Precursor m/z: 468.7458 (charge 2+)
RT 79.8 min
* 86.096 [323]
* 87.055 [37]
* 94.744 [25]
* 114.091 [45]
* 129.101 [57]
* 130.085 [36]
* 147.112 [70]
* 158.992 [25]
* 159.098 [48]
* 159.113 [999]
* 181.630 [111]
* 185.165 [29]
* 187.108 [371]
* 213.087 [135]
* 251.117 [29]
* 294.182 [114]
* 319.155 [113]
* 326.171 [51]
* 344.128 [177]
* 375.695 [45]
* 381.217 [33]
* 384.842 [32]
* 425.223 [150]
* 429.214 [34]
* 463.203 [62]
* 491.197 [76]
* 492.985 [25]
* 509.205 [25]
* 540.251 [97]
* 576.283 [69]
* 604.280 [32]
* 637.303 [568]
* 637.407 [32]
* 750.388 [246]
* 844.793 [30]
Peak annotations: {"y1": 147.112, "y2": 294.182, "y3": 425.223, "y4": 540.251, "y5": 637.303, "y5²⁺": 319.155, "y6": 750.388, "y6²⁺": 375.695, "b2": 187.108, "y1-H2O": 129.101, "y1-NH3": 130.085, "a2": 159.113, "internal-PD": 213.087, "internal-LPD": 326.171, "internal-PDM": 344.128, "internal-PDMF": 491.197, "Imm-L/I": 86.096}
Putative peptide: SVLPDMFK
Assignment confidence: 99%
Modified residues: none
Share of listed intensity explained: 83%
Cleavages seen: 6 of 7
From protein: Aconitate hydratase 1 (ACO1, Q42560)
Location: 607-614
Protein's organism: Arabidopsis thaliana
Peptide ends: one end was not made by the enzyme
Order taken from the database: S1-V2

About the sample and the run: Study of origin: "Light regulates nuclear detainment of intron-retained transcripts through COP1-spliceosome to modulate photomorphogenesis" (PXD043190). The sample analysed here came from Arabidopsis thaliana. Sample details: genotype: DCS1 overexpression (YFP tag); treatment: immunoprecipitation bait DCS1 (YFP tag). The peptides come from proteins digested with trypsin. The mass spectrometer used was Orbitrap Fusion, with HCD as the fragmentation method.